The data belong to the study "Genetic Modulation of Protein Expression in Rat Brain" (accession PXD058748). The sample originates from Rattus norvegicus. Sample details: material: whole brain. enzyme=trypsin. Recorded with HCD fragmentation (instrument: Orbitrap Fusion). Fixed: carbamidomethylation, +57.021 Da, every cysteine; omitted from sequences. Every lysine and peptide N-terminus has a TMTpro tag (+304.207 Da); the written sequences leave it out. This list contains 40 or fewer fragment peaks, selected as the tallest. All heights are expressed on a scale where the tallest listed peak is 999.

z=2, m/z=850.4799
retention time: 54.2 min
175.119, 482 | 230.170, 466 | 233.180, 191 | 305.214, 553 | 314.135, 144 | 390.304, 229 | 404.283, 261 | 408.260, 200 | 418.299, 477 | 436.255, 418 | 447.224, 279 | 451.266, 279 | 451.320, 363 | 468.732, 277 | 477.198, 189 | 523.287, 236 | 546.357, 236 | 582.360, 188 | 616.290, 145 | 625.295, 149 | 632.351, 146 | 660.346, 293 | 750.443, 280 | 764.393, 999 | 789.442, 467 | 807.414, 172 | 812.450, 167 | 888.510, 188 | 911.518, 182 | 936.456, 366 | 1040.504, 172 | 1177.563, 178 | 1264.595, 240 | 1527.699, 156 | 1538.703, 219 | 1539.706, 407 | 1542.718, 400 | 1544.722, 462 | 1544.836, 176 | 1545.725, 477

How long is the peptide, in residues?
The peptide is 9 residues long.

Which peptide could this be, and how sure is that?
LQQDVTEMK (very high)

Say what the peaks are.
intact tag (305.214), a1 (390.304), b1 (418.299), y1 (451.320), b2 (546.357), y2 (582.360), b4 (789.442), y4 (812.450), b5 (888.510), y5 (911.518)

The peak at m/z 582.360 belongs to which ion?
At m/z 582.360: y2, corresponding to the last 2 residues (MK), charge 1+.